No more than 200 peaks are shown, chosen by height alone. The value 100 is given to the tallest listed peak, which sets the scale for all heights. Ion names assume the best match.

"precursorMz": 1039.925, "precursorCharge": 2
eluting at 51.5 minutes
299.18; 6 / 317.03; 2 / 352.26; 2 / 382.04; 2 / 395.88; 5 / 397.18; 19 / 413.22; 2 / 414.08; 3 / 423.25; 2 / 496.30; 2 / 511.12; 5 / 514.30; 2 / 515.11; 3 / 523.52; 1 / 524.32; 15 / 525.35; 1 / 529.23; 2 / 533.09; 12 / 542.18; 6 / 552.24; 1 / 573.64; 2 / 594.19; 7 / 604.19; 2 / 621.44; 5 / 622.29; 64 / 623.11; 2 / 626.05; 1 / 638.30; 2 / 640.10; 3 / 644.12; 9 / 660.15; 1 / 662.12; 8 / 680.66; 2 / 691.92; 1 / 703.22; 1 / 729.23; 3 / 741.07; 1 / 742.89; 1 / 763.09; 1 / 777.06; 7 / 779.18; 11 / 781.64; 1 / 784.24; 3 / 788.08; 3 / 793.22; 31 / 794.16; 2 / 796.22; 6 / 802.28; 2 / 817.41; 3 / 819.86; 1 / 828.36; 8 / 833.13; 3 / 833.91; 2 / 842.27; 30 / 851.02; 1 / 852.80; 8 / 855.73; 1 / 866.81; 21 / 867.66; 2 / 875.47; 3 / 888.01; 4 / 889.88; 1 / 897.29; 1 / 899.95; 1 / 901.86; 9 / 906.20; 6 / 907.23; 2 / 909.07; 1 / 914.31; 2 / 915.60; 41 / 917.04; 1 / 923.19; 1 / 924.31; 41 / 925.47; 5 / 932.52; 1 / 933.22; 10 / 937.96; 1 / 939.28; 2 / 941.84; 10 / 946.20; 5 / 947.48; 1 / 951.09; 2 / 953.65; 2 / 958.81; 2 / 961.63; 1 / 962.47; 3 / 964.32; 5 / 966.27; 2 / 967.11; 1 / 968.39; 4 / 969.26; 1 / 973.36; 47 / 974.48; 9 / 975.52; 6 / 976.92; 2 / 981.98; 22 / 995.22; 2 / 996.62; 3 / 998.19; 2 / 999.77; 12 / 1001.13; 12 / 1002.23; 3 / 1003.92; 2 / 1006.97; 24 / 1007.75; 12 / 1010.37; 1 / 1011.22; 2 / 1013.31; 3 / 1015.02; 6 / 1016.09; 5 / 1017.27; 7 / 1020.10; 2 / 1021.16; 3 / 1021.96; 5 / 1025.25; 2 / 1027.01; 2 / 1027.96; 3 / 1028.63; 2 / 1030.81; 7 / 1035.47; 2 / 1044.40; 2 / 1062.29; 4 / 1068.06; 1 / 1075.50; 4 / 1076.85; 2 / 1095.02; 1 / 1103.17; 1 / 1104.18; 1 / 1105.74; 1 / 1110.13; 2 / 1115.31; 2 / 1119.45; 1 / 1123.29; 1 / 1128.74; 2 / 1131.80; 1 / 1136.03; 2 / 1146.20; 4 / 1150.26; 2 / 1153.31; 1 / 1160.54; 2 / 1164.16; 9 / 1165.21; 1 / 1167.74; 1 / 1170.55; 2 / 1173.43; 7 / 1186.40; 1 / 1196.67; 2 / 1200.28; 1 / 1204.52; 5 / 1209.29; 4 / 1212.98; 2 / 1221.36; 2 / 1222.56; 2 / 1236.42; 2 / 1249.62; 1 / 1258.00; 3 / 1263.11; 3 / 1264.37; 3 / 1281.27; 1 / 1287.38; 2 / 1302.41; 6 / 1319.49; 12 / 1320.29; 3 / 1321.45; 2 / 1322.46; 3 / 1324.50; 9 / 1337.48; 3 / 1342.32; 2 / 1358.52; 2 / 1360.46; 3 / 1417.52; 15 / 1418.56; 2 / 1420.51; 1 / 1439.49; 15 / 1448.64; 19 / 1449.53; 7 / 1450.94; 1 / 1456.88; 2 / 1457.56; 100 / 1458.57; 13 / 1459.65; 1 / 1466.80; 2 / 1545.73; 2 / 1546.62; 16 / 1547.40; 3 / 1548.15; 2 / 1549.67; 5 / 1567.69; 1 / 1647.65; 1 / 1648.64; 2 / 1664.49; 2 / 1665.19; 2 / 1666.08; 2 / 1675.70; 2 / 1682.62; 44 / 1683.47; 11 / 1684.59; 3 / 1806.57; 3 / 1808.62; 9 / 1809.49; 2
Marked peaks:
| m/z | ion |
|---|---|
| 533.09 | y4 |
| 662.12 | y5 |
| 906.20 | y7 |
| 1035.47 | y8 |
| 1360.46 | y11 |
| 1457.56 | y12 |
| 729.23 | y12(2+) |
| 1682.62 | y14 |
| 397.18 | b1 |
| 622.29 | b3 |
| 915.60 | b6 |
| 1044.40 | b7 |
| 1173.43 | b8 |
| 1417.52 | b10 |
| 1546.62 | b11 |
| 973.36 | b14(2+) |
| 515.11 | y4-H2O |
| 644.12 | y5-H2O |
| 1017.27 | y8-H2O |
| 1439.49 | y12-H2O |
| 524.32 | b3-H3PO4 |
| 621.44 | b4-H3PO4 |
| 817.41 | b6-H3PO4 |
| 1075.50 | b8-H3PO4 |
| 1204.52 | b9-H3PO4 |
| 1319.49 | b10-H3PO4 |
| 1448.64 | b11-H3PO4 |
| 866.81 | b13-H3PO4(2+) |
| 924.31 | b14-H3PO4(2+) |
| 594.19 | a3 |
| 793.22 | y13(2+) or b12-H3PO4(2+) |
| 842.27 | y14(2+) or b12(2+) |
| 525.35 | b3-H3PO4+i |
| 623.11 | b3+i |
| 907.23 | y7+i |
| 1418.56 | b10+i |
| 1449.53 | b11-H3PO4+i |
| 1458.57 | y12+i |
| 1683.47 | y14+i |
Best match: [TMT6plex]-S[Phospho]PQPPVEEEDEHFDD
Certainty: 0.99
Elemental formula: C83[13C]4H125N19[15N]O37P
Theoretical neutral mass: 2077.8357 Da
Bonds covered: 9 of 14
Cleavage: one end was not made by the enzyme

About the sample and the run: The origin of the sample is Homo sapiens. Sample conditions: strain: HEK293T; material: cells; extract: phosphopeptide enrichment (Fe-NTA); fraction: 1. Protein digestion was performed with trypsin. The fragmentation method was CID, and the measurements were made on Orbitrap Fusion Lumos. Fragment masses are of low resolution, good to about 0.5 m/z.